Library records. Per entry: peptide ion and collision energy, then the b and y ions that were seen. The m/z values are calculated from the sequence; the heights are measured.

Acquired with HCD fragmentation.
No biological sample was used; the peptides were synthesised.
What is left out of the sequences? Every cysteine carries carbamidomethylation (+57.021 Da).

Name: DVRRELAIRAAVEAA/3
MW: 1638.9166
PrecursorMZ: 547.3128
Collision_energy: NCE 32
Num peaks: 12
161.092 722 y(2)
264.156 188 b(4)++
328.677 216 b(5)++
371.204 106 b(3)
527.305 225 b(4)
555.331 121 b(9)++
687.378 672 y(7)
740.423 999 b(13)++
775.942 679 b(14)++
800.462 266 y(8)
871.500 155 y(9)
984.584 149 y(10)

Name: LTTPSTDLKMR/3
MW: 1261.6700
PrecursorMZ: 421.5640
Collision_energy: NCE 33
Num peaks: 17
175.119 148 y(1)
215.139 135 b(2)
217.631 7 y(3)++
274.173 305 y(4)++
306.159 214 y(2)
331.686 33 y(5)++
382.210 82 y(6)++
425.726 230 y(7)++
434.254 224 y(3)
474.253 999 y(8)++
524.776 150 y(9)++
544.786 39 b(10)++
547.338 278 y(4)
662.365 219 y(5)
763.413 356 y(6)
850.445 658 y(7)
947.498 333 y(8)

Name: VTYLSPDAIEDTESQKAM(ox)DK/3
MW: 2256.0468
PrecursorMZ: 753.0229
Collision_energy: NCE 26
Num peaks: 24
201.123 211 b(2)
364.187 149 b(3)
409.175 12 y(3)
477.271 57 b(4)
480.212 29 y(4)
527.248 8 y(9)++
564.303 53 b(5)
608.307 13 y(5)
649.282 12 y(11)++
705.824 12 y(12)++
741.343 70 y(13)++
798.857 46 y(14)++
823.398 30 y(7)
847.383 808 y(15)++
890.899 999 y(16)++
947.441 392 y(17)++
952.440 9 y(8)
960.504 41 b(9)
998.464 153 b(18)++
1028.973 549 y(18)++
1053.488 48 y(9)
1079.496 78 y(19)++
1168.515 28 y(10)
1297.558 57 y(11)

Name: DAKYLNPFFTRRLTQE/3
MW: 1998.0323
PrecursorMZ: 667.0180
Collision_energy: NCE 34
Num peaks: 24
148.060 17 y(1)
187.071 42 b(2)
276.119 16 y(2)
315.166 41 b(3)
353.182 6 b(6)++
377.167 14 y(3)
401.708 2 b(7)++
452.254 6 y(7)++
478.230 95 b(4)
490.251 3 y(4)
525.788 10 y(8)++
591.314 18 b(5)
599.322 62 y(9)++
646.352 18 y(5)
647.849 192 y(10)++
704.870 235 y(11)++
761.412 611 y(12)++
802.453 3 y(6)
811.944 4 b(13)++
842.944 999 y(13)++
903.501 4 y(7)
906.991 116 y(14)++
942.510 6 y(15)++
1294.690 3 y(10)

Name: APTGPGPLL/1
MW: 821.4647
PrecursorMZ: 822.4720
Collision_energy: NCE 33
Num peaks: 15
132.102 2 y(1)
169.097 81 b(2)
245.186 35 y(2)
270.145 22 b(3)
327.166 84 b(4)
342.239 412 y(3)
399.260 130 y(4)
424.219 54 b(5)
481.241 202 b(6)
496.313 999 y(5)
553.334 554 y(6)
578.293 31 b(7)
654.382 88 y(7)
691.377 217 b(8)
751.435 227 y(8)